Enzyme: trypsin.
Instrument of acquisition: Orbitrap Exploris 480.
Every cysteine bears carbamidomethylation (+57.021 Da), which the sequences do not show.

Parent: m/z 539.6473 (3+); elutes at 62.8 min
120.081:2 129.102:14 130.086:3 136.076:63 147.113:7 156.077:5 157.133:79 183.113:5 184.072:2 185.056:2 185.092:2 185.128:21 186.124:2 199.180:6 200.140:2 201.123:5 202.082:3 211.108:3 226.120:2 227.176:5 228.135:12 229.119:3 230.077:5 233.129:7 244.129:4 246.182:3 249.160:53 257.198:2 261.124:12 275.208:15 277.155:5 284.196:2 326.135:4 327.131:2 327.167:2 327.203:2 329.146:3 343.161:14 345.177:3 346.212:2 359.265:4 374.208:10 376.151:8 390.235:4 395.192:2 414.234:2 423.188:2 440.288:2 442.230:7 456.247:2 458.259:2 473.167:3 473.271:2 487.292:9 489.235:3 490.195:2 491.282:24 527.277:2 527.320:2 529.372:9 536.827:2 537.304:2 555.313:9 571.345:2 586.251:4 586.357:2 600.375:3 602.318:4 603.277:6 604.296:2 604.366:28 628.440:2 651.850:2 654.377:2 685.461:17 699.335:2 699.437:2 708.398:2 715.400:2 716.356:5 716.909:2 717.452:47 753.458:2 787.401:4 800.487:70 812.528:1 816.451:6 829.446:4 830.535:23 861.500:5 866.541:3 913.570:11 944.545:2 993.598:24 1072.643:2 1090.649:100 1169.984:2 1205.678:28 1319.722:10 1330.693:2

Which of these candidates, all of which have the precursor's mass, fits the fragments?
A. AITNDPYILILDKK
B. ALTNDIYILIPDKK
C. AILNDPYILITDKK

Candidate C, AILNDPYILITDKK. Ion matches (b and y): 5 for A, 7 for B and 15 for C.

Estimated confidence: secure
Annotated peaks:
129.102	y1-H2O
130.086	y1-NH3
136.076	Imm-Y
147.113	y1
157.133	a2
185.128	b2
199.180	internal IL-CO
200.140	internal LN-CO
202.082	internal ND-CO
227.176	internal IL
228.135	internal LN
230.077	internal ND
233.129	internal PY-CO
244.129	internal DK
249.160	internal YI-CO
257.198	y2-H2O
261.124	internal PY
275.208	y2
277.155	internal YI
327.131	internal NDP
327.167	internal TDK-H2O
343.161	internal LND
345.177	internal TDK
374.208	internal PYI
376.151	internal DPY
390.235	y3
456.247	internal ILND
458.259	internal ITDK
473.271	y4-H2O
487.292	internal PYIL
489.235	internal DPYI
490.195	internal NDPY
491.282	y4
527.277	b5
536.827	y9-H2O(2+)
586.357	y5-H2O
600.375	internal PYILI
604.366	y5
651.850	y11-NH3(2+)
699.437	y6-H2O
708.398	y12-NH3(2+)
716.909	y12(2+)
717.452	y6
787.401	b7
812.528	y7-H2O
830.535	y7
993.598	y8
1072.643	y9-H2O
1090.649	y9
1205.678	y10
1319.722	y11